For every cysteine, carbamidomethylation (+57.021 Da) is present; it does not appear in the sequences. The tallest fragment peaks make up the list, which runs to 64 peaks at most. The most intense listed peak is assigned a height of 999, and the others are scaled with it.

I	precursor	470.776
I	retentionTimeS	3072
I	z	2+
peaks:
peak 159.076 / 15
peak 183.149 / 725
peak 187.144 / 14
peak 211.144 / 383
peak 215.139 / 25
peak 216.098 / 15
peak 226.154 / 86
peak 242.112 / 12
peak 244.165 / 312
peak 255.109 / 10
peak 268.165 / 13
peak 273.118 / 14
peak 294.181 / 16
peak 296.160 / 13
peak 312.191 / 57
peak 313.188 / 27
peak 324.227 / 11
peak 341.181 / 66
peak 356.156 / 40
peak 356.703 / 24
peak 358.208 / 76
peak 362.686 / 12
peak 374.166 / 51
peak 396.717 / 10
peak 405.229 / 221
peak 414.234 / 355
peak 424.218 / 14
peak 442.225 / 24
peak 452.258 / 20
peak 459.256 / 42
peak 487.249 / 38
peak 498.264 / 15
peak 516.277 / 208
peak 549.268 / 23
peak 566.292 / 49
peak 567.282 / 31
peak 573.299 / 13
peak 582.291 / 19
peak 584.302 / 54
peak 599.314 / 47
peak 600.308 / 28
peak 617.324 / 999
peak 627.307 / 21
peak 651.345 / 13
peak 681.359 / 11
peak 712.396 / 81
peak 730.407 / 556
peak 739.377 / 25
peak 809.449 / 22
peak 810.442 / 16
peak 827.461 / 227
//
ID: IPLTGTNPK
Probability: 0.99
Modified residues: none
Monoisotopic mass: 939.5389 Da
Bonds covered: 7 of 8
Precursor neutral mass: 939.537 Da
Identified fragments: {"159.076": "internal TG", "183.149": "a2", "187.144": "internal LT-CO", "211.144": "b2", "215.139": "internal LT", "216.098": "internal TN", "226.154": "y2-H2O", "244.165": "y2", "255.109": "internal GTN-H2O", "273.118": "internal GTN", "294.181": "internal PLT-H2O", "312.191": "internal PLT", "324.227": "b3", "341.181": "y3-NH3", "356.703": "y7-H2O++", "358.208": "y3", "374.166": "internal TGTN", "405.229": "y8-H2O++", "414.234": "y8++", "442.225": "y4-NH3", "459.256": "y4", "498.264": "y5-H2O", "516.277": "y5", "584.302": "internal PLTGTN", "599.314": "y6-H2O", "617.324": "y6", "712.396": "y7-H2O", "730.407": "y7", "809.449": "y8-H2O", "827.461": "y8"}

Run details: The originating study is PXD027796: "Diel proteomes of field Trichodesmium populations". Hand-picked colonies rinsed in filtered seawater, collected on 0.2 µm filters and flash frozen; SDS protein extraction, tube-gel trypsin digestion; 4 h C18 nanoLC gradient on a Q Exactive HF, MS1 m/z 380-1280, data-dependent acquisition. Experimental condition: organism: Trichodesmium; material: colonies of mixed morphology; setting: open ocean surface, subtropical Atlantic; extract: SDS protein extract, tryptic digest. The protease here was trypsin. Instrument of acquisition: Q Exactive HF.